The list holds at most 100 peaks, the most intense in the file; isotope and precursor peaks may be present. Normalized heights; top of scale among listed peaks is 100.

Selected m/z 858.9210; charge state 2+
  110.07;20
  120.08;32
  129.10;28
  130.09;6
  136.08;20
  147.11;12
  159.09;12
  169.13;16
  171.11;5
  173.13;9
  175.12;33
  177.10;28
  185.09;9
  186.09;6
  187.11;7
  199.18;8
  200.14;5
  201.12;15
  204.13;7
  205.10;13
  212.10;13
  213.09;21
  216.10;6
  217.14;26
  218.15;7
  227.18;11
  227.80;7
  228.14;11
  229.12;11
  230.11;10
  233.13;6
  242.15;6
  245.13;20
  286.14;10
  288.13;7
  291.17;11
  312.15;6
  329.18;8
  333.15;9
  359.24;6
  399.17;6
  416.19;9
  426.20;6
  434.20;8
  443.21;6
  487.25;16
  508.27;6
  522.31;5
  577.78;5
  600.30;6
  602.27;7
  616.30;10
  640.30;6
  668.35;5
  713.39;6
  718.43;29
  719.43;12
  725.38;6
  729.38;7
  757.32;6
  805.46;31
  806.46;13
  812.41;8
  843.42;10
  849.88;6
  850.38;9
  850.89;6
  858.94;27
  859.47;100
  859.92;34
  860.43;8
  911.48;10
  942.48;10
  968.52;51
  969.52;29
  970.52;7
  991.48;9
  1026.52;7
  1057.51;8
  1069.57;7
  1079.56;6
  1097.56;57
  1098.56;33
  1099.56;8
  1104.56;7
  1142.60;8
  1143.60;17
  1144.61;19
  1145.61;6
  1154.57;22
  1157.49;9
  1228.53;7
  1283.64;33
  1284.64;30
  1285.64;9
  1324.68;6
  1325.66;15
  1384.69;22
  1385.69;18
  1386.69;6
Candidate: GFQTWEYSPVYAIR
Confidence: high
PTMs: none | Calculated mass: 1715.8308 Da | Error: -1.9 ppm | Intensity explained: 41% | Bond coverage: 10 of 13 | Residues the ladder does not order: G1-F2, P9-V10, A12-I13
Fragment assignments:
imm. F 120.08
imm. Y 136.08
imm. W 159.09
y1 175.12
a2 177.10
b2 205.10
b3 333.15
y3 359.24
b4-H2O 416.19
b4 434.20
y4 522.31
b5-H2O 602.27
y6 718.43
y6 isotope 719.43
y7 805.46
y7 isotope 806.46
y8 968.52
y8 isotope 969.52
y8 2nd isotope 970.52
y9-H2O 1079.56
y9 1097.56
y9 isotope 1098.56
y9 2nd isotope 1099.56
y10 1283.64
y10 isotope 1284.64
y10 2nd isotope 1285.64
y11 1384.69
y11 isotope 1385.69
y11 2nd isotope 1386.69

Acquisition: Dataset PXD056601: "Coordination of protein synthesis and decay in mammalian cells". Taxonomy: Mus musculus. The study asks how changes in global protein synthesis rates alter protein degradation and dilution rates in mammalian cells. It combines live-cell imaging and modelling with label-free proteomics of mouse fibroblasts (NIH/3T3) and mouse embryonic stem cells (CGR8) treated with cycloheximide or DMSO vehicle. enzyme=trypsin. Acquisition: HCD on Orbitrap Exploris 480.